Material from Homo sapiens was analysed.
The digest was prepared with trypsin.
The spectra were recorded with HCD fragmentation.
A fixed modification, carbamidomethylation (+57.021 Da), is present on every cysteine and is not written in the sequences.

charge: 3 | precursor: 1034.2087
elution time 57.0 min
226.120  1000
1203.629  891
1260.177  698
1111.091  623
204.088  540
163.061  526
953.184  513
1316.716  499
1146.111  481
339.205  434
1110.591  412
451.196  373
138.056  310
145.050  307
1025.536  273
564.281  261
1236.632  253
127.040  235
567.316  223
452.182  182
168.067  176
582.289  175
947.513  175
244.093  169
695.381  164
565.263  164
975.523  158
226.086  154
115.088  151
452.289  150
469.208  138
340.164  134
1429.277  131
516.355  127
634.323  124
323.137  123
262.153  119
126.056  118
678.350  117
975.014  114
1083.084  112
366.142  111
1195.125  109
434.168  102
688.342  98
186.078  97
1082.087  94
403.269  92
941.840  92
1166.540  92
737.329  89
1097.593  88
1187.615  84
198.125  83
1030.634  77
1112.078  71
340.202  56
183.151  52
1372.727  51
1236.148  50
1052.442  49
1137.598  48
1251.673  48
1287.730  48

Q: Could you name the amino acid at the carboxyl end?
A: K, that is, lysine.

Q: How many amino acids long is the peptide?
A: Residue count: 27.

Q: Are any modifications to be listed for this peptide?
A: No, there is none to report.

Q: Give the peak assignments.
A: 403.27 y4 | 516.36 y5 | 1030.63 y9 | 1287.73 y11 | 975.01 y16(2+) | 1025.54 y17(2+) | 1082.09 y18(2+) | 1110.59 y19(2+) | 1146.11 y20(2+) | 1203.63 y21(2+) | 1260.18 y22(2+) | 1316.72 y23(2+) | 1429.28 y25(2+) | 953.18 y25(3+) | 244.09 b2 | 469.21 b4 | 582.29 b5 | 695.38 b6 | 1137.60 y20-NH3(2+) | 1195.13 y21-NH3(2+) | 1251.67 y22-NH3(2+) | 226.09 b2-H2O | 323.14 b3-H2O | 451.20 b4-H2O | 452.18 b4-NH3 | 564.28 b5-H2O | 565.26 b5-NH3 | 678.35 b6-NH3 | 198.13 internal-PQ-CO | 226.12 internal-PQ | 339.21 internal-PQL | 340.16 internal-NPQ | 452.29 internal-PQLL | 567.32 internal-PQLLD | 975.52 y16(2+)+i | 1111.09 y19(2+)+i

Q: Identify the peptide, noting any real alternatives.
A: {"ENPQLLDAGITGYFFFQEKEKELGKAK": "99%"}